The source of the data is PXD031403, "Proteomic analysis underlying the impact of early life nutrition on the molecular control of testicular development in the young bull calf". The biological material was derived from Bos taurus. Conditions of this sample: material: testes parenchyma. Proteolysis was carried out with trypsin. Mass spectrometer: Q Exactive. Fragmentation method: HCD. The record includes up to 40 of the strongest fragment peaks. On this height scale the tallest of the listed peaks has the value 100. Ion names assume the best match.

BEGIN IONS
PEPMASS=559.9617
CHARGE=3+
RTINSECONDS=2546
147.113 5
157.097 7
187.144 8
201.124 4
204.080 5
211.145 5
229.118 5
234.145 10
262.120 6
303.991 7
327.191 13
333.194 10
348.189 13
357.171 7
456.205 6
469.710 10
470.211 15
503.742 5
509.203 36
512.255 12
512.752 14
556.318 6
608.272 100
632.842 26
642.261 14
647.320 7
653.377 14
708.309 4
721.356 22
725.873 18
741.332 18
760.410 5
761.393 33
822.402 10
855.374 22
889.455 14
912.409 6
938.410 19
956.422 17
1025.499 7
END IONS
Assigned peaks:
m/z 761.393: y16^2
m/z 632.842: y13^2
m/z 725.873: y15^2
m/z 653.377: y7
m/z 327.191: y7^2
m/z 157.097: b2
m/z 1025.499: b11
m/z 912.409: b10
m/z 556.318: y6
Putative IDs:
  GVAGEP(+15.99)GRDGLPGGPGLR (confidence 0.35)